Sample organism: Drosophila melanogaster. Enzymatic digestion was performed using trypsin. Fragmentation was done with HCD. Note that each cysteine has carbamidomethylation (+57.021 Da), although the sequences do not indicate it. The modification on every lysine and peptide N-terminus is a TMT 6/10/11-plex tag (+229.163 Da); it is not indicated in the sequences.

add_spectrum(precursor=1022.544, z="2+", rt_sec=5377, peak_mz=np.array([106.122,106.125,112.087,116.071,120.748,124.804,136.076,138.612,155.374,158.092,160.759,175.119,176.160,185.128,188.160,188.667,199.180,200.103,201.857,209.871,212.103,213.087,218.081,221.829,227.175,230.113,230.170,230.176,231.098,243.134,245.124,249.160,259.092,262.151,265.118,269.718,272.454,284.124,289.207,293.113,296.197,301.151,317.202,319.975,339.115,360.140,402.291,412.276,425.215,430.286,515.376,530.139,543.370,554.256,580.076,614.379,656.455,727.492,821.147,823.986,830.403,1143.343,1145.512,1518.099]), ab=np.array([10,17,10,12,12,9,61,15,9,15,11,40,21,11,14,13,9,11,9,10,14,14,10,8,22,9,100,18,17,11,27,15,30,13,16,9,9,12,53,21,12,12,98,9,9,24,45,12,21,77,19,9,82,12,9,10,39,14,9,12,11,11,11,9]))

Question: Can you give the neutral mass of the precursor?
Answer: 2043.073 Da, calculated as (m/z − 1.00728) × 2.

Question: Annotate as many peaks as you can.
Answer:
175.119 y1 +R
262.151 y2 +S
425.215 y3 +Y
554.256 y4 +E
830.403 y6 +YI
317.202 b1 +S
430.286 b2 +L
543.370 b3 +L
656.455 b4 +L
727.492 b5 +A
158.092 y1-17
245.124 y2-17
412.276 b2-18
289.207 a1
402.291 a2
515.376 a3
185.128 LA internal
199.180 LL-28 internal
200.103 AQ internal
212.103 QT-18 internal
213.087 TE-18 internal
227.175 LL internal
230.113 QT internal
231.098 TE internal
243.134 IE internal
259.092 EE internal
265.118 EY-28 internal
293.113 EY internal
301.151 AQT internal
360.140 TEE internal
112.087 immonium R-17
136.076 immonium Y
230.170 whole tag

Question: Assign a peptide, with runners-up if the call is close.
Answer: SLLLAQTEEYIEYSR
ID confidence: 99%
Runners-up: n/a

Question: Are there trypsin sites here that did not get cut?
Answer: None.

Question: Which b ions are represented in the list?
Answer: b1, b2, b3, b4 and b5.

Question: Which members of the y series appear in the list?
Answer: y1, y2, y3, y4 and y6.

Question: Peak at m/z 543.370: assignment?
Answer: That's b3 at m/z 543.370, in other words the first 3 residues (SLL), charge 1+.